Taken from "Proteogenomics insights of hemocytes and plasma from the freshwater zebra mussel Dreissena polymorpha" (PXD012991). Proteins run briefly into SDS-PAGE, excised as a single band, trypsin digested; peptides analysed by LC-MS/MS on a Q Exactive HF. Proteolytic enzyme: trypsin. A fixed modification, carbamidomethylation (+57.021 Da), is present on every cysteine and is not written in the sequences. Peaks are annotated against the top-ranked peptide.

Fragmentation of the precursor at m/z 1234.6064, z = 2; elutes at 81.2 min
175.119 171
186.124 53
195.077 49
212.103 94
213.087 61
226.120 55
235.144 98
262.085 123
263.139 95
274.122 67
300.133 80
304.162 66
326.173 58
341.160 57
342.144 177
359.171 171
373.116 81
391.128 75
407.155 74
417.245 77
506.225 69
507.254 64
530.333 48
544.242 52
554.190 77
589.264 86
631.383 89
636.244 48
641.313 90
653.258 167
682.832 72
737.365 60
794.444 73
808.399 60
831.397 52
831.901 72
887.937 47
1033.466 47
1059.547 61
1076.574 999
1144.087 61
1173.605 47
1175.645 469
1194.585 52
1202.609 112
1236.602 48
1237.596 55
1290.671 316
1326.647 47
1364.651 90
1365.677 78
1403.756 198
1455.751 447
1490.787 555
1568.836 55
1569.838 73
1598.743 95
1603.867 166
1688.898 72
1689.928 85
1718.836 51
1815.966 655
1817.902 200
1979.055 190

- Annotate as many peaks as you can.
    1076.574 y(9)
  1815.966 y(16)
  1490.787 y(13)
  1175.645 y(10)
  1290.671 y(11)
  1403.756 y(12)
  175.119 y(1)
  653.258 b(5)
  1603.867 y(14)
  262.085 internal-NM(+15.99)
  1202.609 prec-CH4SO++
  235.144 a(2)
  263.139 b(2)
  212.103 internal-PN
  641.313 internal-PDISLD
  631.383 y(5)
  589.264 b(5)-CH4SO
  373.116 internal-ENM(+15.99)-H2O
  554.190 internal-YENM(+15.99)
  417.245 y(3)
  391.128 internal-ENM(+15.99)
  407.155 internal-YEN
  794.444 y(6)
  506.225 b(4)
  304.162 y(2)
  1059.547 y(9)-NH3
  213.087 internal-PD
  326.173 internal-PDI
  530.333 y(4)

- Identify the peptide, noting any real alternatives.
  1) VYENM(+15.99)PDISLDVPNAYTLLER (confident, 99%)

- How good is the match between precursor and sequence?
  The calculated m/z comes out at 1234.6043, for an error of +1.7 ppm.

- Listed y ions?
  y1, y2, y3, y4, y5, y6, y9, y10, y11, y12, y13, y14 and y16.